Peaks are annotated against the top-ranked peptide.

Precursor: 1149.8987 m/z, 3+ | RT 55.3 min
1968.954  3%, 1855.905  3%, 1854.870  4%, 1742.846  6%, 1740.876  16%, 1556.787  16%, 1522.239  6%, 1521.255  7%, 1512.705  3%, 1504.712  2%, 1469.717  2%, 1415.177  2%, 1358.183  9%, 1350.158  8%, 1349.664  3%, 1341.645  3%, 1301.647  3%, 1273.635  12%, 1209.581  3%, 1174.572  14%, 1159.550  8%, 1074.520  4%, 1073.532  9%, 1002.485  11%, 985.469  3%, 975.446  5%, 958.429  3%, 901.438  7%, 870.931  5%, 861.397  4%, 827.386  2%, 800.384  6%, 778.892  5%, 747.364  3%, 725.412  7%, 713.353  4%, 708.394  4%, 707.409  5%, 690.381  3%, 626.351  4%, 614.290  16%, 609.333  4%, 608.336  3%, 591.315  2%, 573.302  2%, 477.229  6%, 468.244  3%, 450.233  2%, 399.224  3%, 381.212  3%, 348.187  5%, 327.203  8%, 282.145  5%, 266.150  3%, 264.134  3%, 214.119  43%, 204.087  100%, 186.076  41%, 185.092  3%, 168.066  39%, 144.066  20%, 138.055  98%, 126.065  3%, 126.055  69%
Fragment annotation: 348.187: y3 +SNK; 477.229: y4 +E; 614.290: y5 +H; 713.353: y6 +V; 800.384: y7 +S; 901.438: y8 +T; 1002.485: y9 +T; 1073.532: y10 +A; 1174.572: y11 +T; 1273.635: y12 +V; 1556.787: y15 +PSV; 778.892: y15^2; 1740.876: y17 +PS; 870.931: y17^2; 1968.954: y19 +NN; 1358.183: y26^2; 214.119: b2 +VN; 327.203: b3 +L; 626.351: b6 +PTT; 725.412: b7 +V; 1301.647: b12; 985.469: y9-NH3; 1349.664: y26-NH3^2; 608.336: b6-H2O; 609.333: b6-NH3; 707.409: b7-H2O; 708.394: b7-NH3; 138.055: HexNAc fragment oxonium; 144.066: HexNAc fragment oxonium; 168.066: HexNAc-2H2O oxonium; 186.076: HexNAc-H2O oxonium; 204.087: HexNAc oxonium; 1521.255: Y0^2; 185.092: int. PS; 264.134: int. PSP-H2O; 282.145: int. PSP; 399.224: int. PTTV; 468.244: int. PSPSV; 1350.158: y26-NH3^2 13C
Match: VNLPTTVSNFNNPSPSVVTATTSVHESNK plus O-linked sugar of composition HexNAc2 (+406.159 Da), site not determined
Assignment confidence: strong

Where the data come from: The sample originates from Homo sapiens. The proteins underwent trypsin digestion. Mass spectrometer: Q Exactive Plus. Fragmentation method: HCD.